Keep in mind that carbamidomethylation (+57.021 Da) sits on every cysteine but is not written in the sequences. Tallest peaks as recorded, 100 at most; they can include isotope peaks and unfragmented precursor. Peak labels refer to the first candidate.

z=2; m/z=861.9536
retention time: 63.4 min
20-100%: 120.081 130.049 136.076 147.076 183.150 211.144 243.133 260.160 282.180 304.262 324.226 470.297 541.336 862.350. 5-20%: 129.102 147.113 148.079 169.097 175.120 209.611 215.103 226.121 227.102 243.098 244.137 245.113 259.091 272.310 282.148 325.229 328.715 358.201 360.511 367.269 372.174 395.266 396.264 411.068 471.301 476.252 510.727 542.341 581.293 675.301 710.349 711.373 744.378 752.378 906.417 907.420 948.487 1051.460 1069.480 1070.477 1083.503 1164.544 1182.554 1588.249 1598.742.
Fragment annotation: 147.076 is y1 +Q, 260.160 is y2 +L, 470.297 is y4 +PL, 541.336 is y5 +A, 243.133 is b2 +LE, 372.174 is b3 +E, 906.417 is b8, 1069.480 is b9 +Y, 1182.554 is b10 +I, 130.049 is y1-NH3, 1051.460 is b9-H2O, 1164.544 is b10-H2O, 169.097 is internal AP, 183.150 is internal PL-CO, 211.144 is internal PL, 259.091 is internal EE, 282.180 is internal IAP, 324.226 is internal PLL, 395.266 is internal IAPL, 476.252 is internal AQYI, 120.081 is imm. F, 136.076 is imm. Y, 148.079 is y1 M+1, 244.137 is b2 M+1, 325.229 is internal PLL M+1, 471.301 is y4 M+1, 542.341 is y5 M+1, 907.420 is b8 M+1, 1070.477 is b9 M+1
Candidate: LEETSFAQYIAPLLQ (high, 99%)
Modifications: none
Calculated monoisotopic mass: 1721.8876 Da
Error: +2.9 ppm
Explained intensity: 73%
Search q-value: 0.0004
From protein: Splicing factor U2AF family SnRNP auxilary factor large subunit, RRM domain-containing protein (TGGT1_319850, S7UK80)
Position in protein: 481-495
Observed mass: 1721.893 Da
Order taken from the database: L1-E2, T4-Q8, P12-L13

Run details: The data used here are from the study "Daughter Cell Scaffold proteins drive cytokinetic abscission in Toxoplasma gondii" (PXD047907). Sample organism: Toxoplasma gondii GT1. Tachyzoite lysates immunoprecipitated with anti-HA (Protein A beads); inputs urea/trypsin digested, IPs digested with iST kit (Trypsin/LysC); nanoLC C18 90 min gradient on Q Exactive HF, DDA top20 HCD. Experimental condition: material: tachyzoites. Protease for the digest: trypsin.